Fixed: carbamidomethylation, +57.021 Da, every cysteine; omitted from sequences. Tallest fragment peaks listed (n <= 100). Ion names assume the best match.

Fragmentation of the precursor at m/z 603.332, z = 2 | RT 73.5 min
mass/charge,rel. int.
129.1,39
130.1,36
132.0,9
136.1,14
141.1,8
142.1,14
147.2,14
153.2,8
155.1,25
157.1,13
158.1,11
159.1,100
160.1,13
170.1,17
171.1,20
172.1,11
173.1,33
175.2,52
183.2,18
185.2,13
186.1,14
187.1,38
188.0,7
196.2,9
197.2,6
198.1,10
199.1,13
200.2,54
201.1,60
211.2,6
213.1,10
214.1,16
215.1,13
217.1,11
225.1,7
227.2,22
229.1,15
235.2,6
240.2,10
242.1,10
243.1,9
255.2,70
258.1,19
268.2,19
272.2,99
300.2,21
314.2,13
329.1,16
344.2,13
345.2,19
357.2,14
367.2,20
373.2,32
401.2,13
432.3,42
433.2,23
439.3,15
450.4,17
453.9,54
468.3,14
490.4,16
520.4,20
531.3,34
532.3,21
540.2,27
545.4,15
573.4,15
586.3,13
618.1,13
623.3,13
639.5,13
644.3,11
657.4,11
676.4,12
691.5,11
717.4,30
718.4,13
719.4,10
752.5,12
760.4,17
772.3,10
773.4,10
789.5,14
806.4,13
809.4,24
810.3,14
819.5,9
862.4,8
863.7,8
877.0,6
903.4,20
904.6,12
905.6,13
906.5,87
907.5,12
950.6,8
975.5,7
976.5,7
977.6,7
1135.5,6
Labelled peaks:
a2 272.2
y8 906.5
y8²⁺ 453.9
y1-H2O 129.1
y4 540.2
y7 809.4
b2 300.2
y2-H2O 258.1
y3 439.3
y1 147.2
imm(Y) 136.1
y7 13C 810.3
y6 752.5
y8 13C 907.5
Possible sequences:
1. WLPGLVTYEK: 0.99
PTMs: none; Explained intensity: 23%; Cleavages seen: 6 of 9; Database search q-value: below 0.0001; Measured neutral mass: 1204.649 Da; Residues the ladder does not order: W1-L2, L5-V6, Y8-E9

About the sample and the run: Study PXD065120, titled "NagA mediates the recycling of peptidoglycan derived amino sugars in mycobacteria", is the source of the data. The sample was taken from Mycolicibacterium smegmatis. Experimental condition: material: whole cells; medium: Middlebrook 7H9; time: mid-exponential phase (OD600 0.8); genotype: wild type. The digesting enzyme was trypsin. Instrument = Orbitrap Fusion. Low-resolution MS/MS; allow 0.5 m/z on fragment masses.